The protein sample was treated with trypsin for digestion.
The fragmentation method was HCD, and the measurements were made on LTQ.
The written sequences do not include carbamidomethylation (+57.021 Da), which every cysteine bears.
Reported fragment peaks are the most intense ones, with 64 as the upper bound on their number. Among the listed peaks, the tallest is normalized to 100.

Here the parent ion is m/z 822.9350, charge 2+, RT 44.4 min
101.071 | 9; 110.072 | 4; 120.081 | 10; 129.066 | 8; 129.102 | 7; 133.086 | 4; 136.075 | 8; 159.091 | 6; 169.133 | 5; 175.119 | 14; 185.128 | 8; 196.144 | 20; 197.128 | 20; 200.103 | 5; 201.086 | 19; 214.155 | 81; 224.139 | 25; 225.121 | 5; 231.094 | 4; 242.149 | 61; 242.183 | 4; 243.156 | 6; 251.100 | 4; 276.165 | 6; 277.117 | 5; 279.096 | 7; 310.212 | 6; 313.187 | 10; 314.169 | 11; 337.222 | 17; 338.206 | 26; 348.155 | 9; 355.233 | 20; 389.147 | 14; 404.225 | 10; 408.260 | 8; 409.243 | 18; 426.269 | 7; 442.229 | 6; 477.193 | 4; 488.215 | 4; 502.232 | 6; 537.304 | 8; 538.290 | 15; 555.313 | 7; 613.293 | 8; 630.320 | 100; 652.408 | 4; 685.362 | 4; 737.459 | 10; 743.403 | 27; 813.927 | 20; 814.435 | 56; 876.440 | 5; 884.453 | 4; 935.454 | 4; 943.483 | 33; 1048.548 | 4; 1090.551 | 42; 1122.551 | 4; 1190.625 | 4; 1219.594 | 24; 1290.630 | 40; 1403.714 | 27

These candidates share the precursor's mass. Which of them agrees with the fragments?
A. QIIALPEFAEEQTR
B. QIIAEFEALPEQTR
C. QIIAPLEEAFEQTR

B. Totals of matched b and y ions: 9 for A, 15 for B and 10 for C.

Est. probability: 0.99
Marked peaks:
101.071	a1
120.081	Imm-F
175.119	y1
185.128	internal IA
201.086	internal AE
214.155	a2
224.139	b2-H2O
225.121	b2-NH3
242.149	b2
276.165	y2
277.117	internal EF
314.169	internal IAE
337.222	b3-H2O
338.206	b3-NH3
348.155	internal AEF
355.233	b3
404.225	y3
408.260	b4-H2O
409.243	b4-NH3
426.269	b4
537.304	b5-H2O
538.290	b5-NH3
555.313	b5
613.293	y5-NH3
630.320	y5
743.403	y6
813.927	precursor-H2O(2+)
814.435	y7
884.453	b8-H2O
943.483	y8
1090.551	y9
1219.594	y10
1290.630	y11
1403.714	y12